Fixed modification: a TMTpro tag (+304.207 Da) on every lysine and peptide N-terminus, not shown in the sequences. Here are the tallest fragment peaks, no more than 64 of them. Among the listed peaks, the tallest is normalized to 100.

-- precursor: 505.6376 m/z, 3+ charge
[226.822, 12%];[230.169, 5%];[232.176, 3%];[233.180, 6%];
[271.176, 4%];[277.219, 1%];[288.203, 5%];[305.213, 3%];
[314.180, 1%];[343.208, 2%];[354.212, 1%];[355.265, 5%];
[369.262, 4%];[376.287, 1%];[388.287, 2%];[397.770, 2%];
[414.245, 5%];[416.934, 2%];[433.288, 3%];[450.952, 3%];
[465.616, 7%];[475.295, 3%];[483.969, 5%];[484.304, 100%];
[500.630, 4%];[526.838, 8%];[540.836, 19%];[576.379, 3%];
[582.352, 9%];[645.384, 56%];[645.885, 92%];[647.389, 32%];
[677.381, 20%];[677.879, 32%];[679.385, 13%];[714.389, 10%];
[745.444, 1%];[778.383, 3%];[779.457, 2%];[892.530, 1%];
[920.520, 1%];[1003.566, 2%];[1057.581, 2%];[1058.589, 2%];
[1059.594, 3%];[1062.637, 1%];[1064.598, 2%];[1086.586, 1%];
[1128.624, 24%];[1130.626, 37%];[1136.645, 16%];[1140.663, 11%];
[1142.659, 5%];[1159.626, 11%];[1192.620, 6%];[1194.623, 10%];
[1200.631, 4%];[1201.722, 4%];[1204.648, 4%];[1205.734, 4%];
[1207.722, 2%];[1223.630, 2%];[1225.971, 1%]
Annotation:
ion	m/z
y2	288.20
y8	778.38
b1^2+	369.26
b2^2+	397.77
b3^2+	433.29
b6^2+	540.84
y2-NH3	271.18
y8-CH4SO	714.39
b6-H2O	1062.64
prec-CH4SO^3+	484.30
intact tag	305.21
Peptide call: KGASGAM[Oxidation]IR, probability 0.90
Modified residues: oxidation on M7 | Calculated monoisotopic mass: 1513.8896 Da | Explained intensity: 24%

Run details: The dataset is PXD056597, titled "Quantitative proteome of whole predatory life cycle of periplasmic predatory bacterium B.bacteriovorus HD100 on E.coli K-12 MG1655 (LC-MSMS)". organism=Bdellovibrio bacteriovorus HD100. The sample: strain: HD100 and K-12 MG1655; material: cell pellet; genotype: wild type; medium: Ca/HEPES buffer. Protein digestion was performed with trypsin. Acquired on Orbitrap Fusion Lumos.